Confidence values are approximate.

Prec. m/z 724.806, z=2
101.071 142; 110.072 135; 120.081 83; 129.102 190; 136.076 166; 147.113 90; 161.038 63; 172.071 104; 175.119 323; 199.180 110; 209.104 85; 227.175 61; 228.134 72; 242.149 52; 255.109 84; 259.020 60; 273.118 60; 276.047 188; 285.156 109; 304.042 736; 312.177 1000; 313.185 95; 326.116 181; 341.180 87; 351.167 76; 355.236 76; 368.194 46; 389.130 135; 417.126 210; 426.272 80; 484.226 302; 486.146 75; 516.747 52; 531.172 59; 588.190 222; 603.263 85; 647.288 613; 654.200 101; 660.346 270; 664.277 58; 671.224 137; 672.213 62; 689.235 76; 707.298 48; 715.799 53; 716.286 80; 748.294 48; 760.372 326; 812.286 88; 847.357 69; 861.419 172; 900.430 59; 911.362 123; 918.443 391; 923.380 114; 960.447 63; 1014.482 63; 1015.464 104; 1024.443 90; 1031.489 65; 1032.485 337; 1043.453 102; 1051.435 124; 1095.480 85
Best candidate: not identified
Neutral mass: 1447.597 Da

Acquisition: organism=Mus musculus. Digestion protease: trypsin.